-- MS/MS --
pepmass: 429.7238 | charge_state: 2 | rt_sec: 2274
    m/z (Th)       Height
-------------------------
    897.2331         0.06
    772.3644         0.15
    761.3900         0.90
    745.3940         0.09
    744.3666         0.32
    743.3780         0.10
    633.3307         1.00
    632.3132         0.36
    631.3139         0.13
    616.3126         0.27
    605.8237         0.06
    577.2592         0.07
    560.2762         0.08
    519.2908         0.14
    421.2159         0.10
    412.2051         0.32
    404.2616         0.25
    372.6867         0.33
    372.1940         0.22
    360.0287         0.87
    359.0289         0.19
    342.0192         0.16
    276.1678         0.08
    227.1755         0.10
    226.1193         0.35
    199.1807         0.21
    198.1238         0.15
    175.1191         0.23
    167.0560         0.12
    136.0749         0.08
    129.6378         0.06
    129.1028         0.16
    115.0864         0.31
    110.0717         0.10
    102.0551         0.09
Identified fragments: 175.1191 -> y1+, 198.1238 -> a2+, 226.1193 -> b2+, 276.1678 -> y2+, 372.1940 -> y6-H2O++, 372.6867 -> y6-NH3++, 404.2616 -> y3+, 421.2159 -> p-NH3++, 519.2908 -> y4+, 616.3126 -> y5-NH3+, 633.3307 -> y5+, 743.3780 -> y6-H2O+, 744.3666 -> y6-NH3+, 761.3900 -> y6+
Best hit: PQNDKTR
Posterior probability: 0.99
Elemental formula: C34H59N13O13
Calculated monoisotopic mass: 857.4355 Da
Error: -2.9 ppm
Share of listed intensity explained: 54%
Protein's organism: Saccharomyces cerevisiae
Residues whose order the peaks leave open: none

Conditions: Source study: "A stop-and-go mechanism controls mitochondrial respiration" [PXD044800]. Sample species: Saccharomyces cerevisiae. Mitochondria solubilised in digitonin for blue-native PAGE slices, or in Laemmli buffer for SDS-PAGE sections; in-gel tryptic digestion; nano-LC C18 reversed phase; Orbitrap Exploris 480, positive mode, data-dependent HCD MS/MS, label-free. Recorded for this sample: material: mitochondria. Protease: trypsin. Acquisition was done on Orbitrap Exploris 480.